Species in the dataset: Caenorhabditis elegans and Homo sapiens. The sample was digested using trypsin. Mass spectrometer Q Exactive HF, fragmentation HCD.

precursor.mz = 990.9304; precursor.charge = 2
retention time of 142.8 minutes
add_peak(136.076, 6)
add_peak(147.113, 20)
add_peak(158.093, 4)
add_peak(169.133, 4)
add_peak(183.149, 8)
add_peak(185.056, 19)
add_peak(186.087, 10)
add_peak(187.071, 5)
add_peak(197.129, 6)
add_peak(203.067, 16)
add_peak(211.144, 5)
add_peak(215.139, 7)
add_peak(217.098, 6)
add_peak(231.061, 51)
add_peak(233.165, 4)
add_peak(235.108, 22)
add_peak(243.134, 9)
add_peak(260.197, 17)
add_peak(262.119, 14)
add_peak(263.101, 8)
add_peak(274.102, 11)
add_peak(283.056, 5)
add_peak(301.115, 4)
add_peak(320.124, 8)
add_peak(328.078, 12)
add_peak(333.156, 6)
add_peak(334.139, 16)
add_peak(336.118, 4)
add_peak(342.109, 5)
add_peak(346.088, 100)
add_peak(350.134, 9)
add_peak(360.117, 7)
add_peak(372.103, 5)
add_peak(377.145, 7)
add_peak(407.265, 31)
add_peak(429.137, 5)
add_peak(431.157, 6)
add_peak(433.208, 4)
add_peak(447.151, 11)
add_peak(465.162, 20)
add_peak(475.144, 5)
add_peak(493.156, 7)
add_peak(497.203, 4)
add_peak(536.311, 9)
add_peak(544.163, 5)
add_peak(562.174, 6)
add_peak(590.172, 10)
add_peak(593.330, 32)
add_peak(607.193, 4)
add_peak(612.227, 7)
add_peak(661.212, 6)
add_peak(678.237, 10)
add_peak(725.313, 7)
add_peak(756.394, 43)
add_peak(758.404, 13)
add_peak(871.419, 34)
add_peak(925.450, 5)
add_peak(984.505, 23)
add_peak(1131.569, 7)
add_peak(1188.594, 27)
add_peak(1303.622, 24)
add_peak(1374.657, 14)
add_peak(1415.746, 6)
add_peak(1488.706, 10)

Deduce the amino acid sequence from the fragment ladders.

In neutral form, the 2+ precursor at m/z 990.9304 has a mass of 1979.846 Da.

y ions, from the C-terminus, starting at water plus a proton (19.018):
y1 147.113: +128.095 = K
y2 260.197: +113.084 = L/I
y3 407.265: +147.068 = F
y4 536.311: +129.046 = E
y5 593.330: +57.019 = G
y6 756.394: +163.064 = Y
y7 871.419: +115.025 = D
y8 984.505: +113.086 = L/I
y9 1131.569: +147.064 = F
y10 1188.594: +57.025 = G
y11 1303.622: +115.028 = D
y12 1374.657: +71.035 = A
y13 1488.706: +114.049 = N
Remaining mass between the last y ion and MH+: 492.15 = an unassigned stretch

b series, read from the N-terminus, starting from a proton (1.007):
b2 231.061: +230.054 = a mass that would fit D + D
b3 346.088: +115.027 = D
b4 493.156: +147.068 = F
b5 607.193: +114.037 = N
b6 678.237: +71.044 = A

The steps fix [230.054 Da]DFNADGFLDYGEFLK, where a mass stands for residues that they leave open. Leu and Ile weigh the same, so both are written L.

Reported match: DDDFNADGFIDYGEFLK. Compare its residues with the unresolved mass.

Gap 230.054 -> DD (230.054)
Whole peptide: calculated 1979.843 Da, measured 1979.846.

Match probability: 0.99
Fragment assignments:
147.11  y1
260.20  y2
407.27  y3
536.31  y4
593.33  y5
756.39  y6
871.42  y7
984.51  y8
1131.57  y9
1188.59  y10
1303.62  y11
1374.66  y12
1488.71  y13
231.06  b2
346.09  b3
493.16  b4
607.19  b5
678.24  b6
328.08  b3-H2O
475.14  b4-H2O
590.17  b5-NH3
661.21  b6-NH3
203.07  a2
465.16  a4
158.09  int. NA-CO
186.09  int. NA
187.07  int. AD
235.11  int. DF-CO
262.12  int. FN
263.10  int. DF
301.12  int. NAD
320.12  int. DGF
333.16  int. FNA
334.14  int. GEF
336.12  int. DYG
350.13  int. YGE
377.15  int. DFN
433.21  int. DGFI
497.20  int. YGEF
136.08  Imm-Y